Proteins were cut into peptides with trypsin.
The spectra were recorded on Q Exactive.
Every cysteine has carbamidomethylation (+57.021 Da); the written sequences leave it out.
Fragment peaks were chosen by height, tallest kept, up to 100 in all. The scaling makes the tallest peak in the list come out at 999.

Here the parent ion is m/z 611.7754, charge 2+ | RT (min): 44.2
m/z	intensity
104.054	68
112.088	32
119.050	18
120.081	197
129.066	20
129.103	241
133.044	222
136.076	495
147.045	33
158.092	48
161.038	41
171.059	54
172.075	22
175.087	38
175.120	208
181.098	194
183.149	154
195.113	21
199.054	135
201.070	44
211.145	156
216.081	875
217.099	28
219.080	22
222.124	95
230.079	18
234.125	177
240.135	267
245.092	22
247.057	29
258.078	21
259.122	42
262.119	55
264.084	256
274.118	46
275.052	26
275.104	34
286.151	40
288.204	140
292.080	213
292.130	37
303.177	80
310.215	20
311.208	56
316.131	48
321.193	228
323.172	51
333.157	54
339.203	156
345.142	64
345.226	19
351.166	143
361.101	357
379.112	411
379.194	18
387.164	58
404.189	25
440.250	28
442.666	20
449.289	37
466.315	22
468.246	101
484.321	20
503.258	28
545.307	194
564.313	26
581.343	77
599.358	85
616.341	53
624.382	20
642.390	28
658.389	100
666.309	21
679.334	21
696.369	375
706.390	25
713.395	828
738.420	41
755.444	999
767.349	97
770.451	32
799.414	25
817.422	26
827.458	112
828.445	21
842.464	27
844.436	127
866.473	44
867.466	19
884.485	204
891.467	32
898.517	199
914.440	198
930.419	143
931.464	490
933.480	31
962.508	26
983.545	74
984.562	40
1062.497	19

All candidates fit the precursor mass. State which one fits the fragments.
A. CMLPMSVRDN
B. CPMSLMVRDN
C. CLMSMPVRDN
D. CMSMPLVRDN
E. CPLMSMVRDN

D, i.e. CMSMPLVRDN. Matched b and y ions by option: 5 for A, 3 for B, 4 for C, 8 for D and 3 for E.

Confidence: secure, 99%
Explained peaks:
104.054 imm. M
112.088 imm. R-NH3
133.044 a1
230.079 y2-H2O
264.084 a2
292.080 b2
310.215 PLV internal
316.131 SMP internal
361.101 b3-H2O
379.112 b3
387.164 y3-NH3
404.189 y3
466.315 PLVR internal
503.258 y4
581.343 PLVRD internal
616.341 y5
696.369 y6-NH3
713.395 y6
844.436 y7
914.440 y8-NH3
931.464 y8